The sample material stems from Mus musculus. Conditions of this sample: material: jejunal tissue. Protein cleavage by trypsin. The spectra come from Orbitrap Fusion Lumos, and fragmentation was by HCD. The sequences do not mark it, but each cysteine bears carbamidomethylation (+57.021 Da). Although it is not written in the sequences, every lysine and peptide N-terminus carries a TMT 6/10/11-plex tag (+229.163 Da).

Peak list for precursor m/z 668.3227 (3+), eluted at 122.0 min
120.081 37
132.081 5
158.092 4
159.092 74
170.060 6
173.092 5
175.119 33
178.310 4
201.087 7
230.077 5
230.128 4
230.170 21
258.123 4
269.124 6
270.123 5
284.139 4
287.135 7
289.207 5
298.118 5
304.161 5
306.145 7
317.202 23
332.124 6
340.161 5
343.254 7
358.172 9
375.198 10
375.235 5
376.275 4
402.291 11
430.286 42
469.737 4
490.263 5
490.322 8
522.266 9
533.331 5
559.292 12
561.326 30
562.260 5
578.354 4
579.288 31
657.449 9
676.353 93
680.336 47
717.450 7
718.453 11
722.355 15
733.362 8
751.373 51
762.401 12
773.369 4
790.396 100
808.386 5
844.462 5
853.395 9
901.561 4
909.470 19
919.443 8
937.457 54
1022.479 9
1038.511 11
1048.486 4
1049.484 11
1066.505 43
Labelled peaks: y1 at 175.12, y2 at 304.16, y3 at 375.20, y4 at 522.27, y5 at 579.29, y6 at 680.34, y7 at 751.37, b1 at 317.20, b2 at 430.29, b3 at 561.33, b4 at 676.35, b5 at 790.40, b6 at 937.46, b7 at 1066.51, y1-NH3 at 158.09, y2-NH3 at 287.14, y3-NH3 at 358.17, y5-NH3 at 562.26, y7-H2O at 733.36, b5-NH3 at 773.37, b7-NH3 at 1049.48, a1 at 289.21, a2 at 402.29, a3 at 533.33, a5 at 762.40, a6 at 909.47, a7 at 1038.51, int AT at 173.09, int AE at 201.09, int DN at 230.08, int WA-CO at 230.13, int WA at 258.12, int TGF at 306.15, immonium F at 120.08, immonium W at 159.09, tag ion at 230.17
Proposed peptide: SIMDNFEWATGFAER
How sure: 99%
Runners-up: nothing close
Modifications: only the fixed ones | Calculated monoisotopic mass: 2001.9458 Da | Explained intensity: 82% | Bonds covered: 14 of 14 | Protein: Lactase/phlorizin hydrolase (Lct, F8VPT3) | Position in protein: 1797-1811 | Protein's organism: Mus musculus | Stretches of unproven order: none